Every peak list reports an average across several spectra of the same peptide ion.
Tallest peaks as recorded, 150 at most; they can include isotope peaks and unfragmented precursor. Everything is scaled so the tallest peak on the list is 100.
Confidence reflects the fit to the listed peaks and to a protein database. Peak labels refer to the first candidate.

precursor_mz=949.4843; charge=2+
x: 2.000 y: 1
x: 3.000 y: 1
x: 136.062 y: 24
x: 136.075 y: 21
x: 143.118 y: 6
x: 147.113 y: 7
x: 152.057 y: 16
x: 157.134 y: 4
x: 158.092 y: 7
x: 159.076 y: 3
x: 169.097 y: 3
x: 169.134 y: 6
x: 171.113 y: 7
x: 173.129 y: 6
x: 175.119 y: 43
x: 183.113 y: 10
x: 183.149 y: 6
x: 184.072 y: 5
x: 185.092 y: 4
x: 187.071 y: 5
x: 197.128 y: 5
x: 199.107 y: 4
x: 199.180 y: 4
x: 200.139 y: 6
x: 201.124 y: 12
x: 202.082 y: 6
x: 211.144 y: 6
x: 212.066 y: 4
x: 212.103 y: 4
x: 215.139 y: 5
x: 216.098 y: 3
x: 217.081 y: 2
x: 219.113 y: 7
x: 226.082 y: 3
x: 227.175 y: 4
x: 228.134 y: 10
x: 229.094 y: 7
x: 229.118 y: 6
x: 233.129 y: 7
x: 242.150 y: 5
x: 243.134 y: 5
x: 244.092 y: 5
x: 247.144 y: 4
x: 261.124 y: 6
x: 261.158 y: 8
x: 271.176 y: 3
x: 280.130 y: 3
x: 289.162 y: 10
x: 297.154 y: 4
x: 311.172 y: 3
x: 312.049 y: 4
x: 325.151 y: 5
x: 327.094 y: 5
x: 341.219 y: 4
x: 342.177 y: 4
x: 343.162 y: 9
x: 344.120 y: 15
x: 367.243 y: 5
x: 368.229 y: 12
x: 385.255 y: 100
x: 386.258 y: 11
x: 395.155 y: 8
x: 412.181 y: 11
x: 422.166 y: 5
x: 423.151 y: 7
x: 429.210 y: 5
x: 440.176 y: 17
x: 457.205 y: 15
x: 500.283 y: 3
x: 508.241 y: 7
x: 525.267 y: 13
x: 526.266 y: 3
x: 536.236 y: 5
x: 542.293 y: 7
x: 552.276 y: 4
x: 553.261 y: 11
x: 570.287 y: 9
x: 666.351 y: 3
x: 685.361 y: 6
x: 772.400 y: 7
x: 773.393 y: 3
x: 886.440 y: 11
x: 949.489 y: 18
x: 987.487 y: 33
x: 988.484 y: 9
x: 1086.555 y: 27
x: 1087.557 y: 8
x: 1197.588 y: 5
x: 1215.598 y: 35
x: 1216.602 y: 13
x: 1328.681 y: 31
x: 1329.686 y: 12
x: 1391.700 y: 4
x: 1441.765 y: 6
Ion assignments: 385.26 [y3], 175.12 [y1], 1215.60 [y11], 987.49 [y9], 1328.68 [y12], 1086.56 [y10], 949.49 [precursor(2+)], 440.18 [b4-17], 457.21 [b4], 344.12 [internal N[+0.9840]NN], 1216.60 [y11 iso1], 1329.69 [y12 iso1], 201.12 [a2], 368.23 [y3-17], 886.44 [y8], 386.26 [y3 iso1], 553.26 [b5-17], 228.13 [internal NL], 343.16 [b3], 988.48 [y9 iso1], 570.29 [b5], 1087.56 [y10 iso1], 229.09 [internal NN], 542.29 [a5], 158.09 [y1-17], 772.40 [y7], 183.15 [internal PL-28], 200.14 [internal NL-28], 685.36 [y6], 1441.77 [y13], 211.14 [internal PL], 229.12 [b2], 202.08 [internal NS], 184.07 [internal NS-18], 244.09 [internal QD], 215.14 [internal LE-28], 243.13 [internal LE], 325.15 [b3-18], 367.24 [y3-18], 429.21 [a4], 1197.59 [y11-18], 342.18 [internal NNL], 199.18 [internal LL-28], 552.28 [b5-18], 341.22 [internal NLL], 227.18 [internal LL], 773.39 [y7 iso1], 500.28 [y4], 271.18 [y2-17], 216.10 [internal TN], 666.35 [b6-17]
Sequences that fit:
1. LN[+0.9840]NNLLEVTNSGQDPLR (prob. 60%)
2. LNNN[+0.9840]LLEVTNSGQDPLR (prob. 20%)
3. LNN[+0.9840]NLLEVTNSGQDPLR (prob. 20%)
The peaks do not settle the modification site.
Protein: Uncharacterized lipoprotein GfcB (gfcB, P75884)
Protein positions: 97-113
Organism: Escherichia coli

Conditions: Source species: Escherichia coli. Fragmented by HCD.